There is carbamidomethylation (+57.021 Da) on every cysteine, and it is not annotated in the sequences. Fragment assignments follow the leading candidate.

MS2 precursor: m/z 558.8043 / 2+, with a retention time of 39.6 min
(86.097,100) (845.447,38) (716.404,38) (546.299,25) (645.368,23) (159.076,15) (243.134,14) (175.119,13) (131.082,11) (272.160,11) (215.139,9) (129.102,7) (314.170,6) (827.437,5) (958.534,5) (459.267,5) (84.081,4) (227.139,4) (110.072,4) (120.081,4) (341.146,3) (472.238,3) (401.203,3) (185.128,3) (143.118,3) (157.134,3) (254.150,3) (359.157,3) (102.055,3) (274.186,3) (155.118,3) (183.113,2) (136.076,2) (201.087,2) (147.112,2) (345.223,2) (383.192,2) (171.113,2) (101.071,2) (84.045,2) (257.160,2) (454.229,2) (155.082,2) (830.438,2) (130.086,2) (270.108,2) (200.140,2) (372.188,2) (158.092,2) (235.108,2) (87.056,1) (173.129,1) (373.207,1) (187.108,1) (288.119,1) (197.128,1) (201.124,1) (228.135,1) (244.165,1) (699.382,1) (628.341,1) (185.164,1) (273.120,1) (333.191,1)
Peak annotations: 84.045 -> imm E-H2O, 86.097 -> imm L/I, 87.056 -> imm N, 102.055 -> imm E, 131.082 -> a2, 143.118 -> int(AV-CO), 157.134 -> int(AI-CO), 158.092 -> y1-NH3, 159.076 -> b2, 171.113 -> int(AV), 175.119 -> y1, 185.128 -> int(AI), 187.108 -> int(VS), 201.087 -> int(EA), 215.139 -> int(IE-CO), 243.134 -> int(IE), 244.165 -> a3, 254.150 -> b3-H2O, 257.160 -> y2-NH3, 272.160 -> b3, 273.120 -> int(SNA), 274.186 -> y2, 314.170 -> int(AIE), 345.223 -> y3, 372.188 -> int(AVSN), 373.207 -> a4, 383.192 -> b4-H2O, 401.203 -> b4, 454.229 -> b5-H2O, 459.267 -> y4, 472.238 -> b5, 546.299 -> y5, 628.341 -> y6-NH3, 645.368 -> y6, 699.382 -> y7-NH3, 716.404 -> y7, 827.437 -> y8-H2O, 845.447 -> y8, 958.534 -> y9
Candidate: SAIEAVSNAVR
Reliability: 99%
Molecular formula: C46H81N15O17
Intensity explained: 86%
Bonds covered: 9 of 10
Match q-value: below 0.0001

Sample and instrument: Sample: Myxococcus xanthus DK 1622. Sample conditions: strain: DK1622 derivative. The proteins were cleaved with trypsin. For these measurements the instrument was Q Exactive.